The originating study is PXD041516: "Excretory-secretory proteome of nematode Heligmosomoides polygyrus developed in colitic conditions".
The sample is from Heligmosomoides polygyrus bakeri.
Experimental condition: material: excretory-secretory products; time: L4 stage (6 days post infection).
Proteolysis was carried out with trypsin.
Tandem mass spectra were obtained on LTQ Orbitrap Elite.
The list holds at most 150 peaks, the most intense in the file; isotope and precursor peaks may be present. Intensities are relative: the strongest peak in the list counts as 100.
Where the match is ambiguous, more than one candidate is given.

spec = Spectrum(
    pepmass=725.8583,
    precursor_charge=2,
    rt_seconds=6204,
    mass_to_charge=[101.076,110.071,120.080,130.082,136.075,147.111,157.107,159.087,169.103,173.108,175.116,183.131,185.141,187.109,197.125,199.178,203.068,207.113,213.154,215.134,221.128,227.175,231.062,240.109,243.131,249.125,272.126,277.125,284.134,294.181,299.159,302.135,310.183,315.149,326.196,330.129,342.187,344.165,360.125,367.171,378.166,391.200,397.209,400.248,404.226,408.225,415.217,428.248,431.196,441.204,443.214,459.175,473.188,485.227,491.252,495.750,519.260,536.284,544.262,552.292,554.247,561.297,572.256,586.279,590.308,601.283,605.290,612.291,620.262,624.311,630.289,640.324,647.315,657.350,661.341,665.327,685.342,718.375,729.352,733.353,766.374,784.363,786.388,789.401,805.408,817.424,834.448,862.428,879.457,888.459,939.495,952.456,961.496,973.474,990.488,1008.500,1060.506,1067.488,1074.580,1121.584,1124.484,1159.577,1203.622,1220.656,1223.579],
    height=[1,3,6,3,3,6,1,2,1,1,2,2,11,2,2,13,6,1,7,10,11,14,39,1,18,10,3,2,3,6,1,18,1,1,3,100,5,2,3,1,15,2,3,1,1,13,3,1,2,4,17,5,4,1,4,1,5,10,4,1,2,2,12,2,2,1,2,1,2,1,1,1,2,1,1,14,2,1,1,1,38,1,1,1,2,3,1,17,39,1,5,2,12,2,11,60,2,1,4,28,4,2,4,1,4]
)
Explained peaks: 147.11 y1, 294.18 y2, 408.23 y3, 536.28 y4, 665.33 y5, 766.37 y6, 879.46 y7, 1008.50 y8, 1121.58 y9, 561.30 y9(2+), 1220.66 y10, 231.06 b2, 330.13 b3, 443.21 b4, 572.26 b5, 685.34 b6, 786.39 b7, 391.20 y3-NH3, 519.26 y4-NH3, 647.32 y5-H2O, 862.43 y7-NH3, 990.49 y8-H2O, 495.75 y8-H2O(2+), 552.29 y9-H2O(2+), 1203.62 y10-NH3, 554.25 b5-H2O, 203.07 a2, 302.14 a3, 415.22 a4, 544.26 a5, 657.35 a6, 120.08 Imm-F
Matches:
1) DDVIELTEQNFK (0.99)
Elemental formula: C63H99N15O24
Error: +2.3 ppm
Explained intensity: 65%
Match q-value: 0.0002
Source protein: Protein disulfide-isomerase A6 homolog (HPBE_LOCUS20511, A0A183GE00)
Species: Heligmosomoides polygyrus
Residues the ladder does not order: none